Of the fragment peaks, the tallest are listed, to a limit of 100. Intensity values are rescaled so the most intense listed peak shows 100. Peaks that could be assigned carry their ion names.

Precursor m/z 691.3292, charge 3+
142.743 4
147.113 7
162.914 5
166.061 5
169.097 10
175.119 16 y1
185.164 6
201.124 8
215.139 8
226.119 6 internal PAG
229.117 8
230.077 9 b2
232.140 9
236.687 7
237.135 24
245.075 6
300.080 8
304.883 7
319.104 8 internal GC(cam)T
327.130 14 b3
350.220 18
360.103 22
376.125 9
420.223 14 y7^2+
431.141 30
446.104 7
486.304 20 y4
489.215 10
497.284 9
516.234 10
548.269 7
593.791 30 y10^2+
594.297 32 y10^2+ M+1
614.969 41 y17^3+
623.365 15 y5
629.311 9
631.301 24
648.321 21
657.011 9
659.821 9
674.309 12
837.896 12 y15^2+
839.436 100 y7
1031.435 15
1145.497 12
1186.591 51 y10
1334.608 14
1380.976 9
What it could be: {"DNPAGC(cam)TGLPSYSEHPTLR": "90%"}
Mods: carbamidomethylation on C6; Mass error: +11.0 ppm; Share of listed intensity explained: 50%; Protein: NHS-like protein 2 (Nhsl2, B1AXH1); Species: Mus musculus; Precursor neutral mass: 2070.966 Da; Order taken from the database: D1-N2, G5-L9, P10-Y12, S13-E14, P16-L18

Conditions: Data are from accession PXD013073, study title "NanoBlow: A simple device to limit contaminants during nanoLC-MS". Sample: Mus musculus. Enzymatic digestion was performed using trypsin. Instrument = Q Exactive; fragmentation = HCD.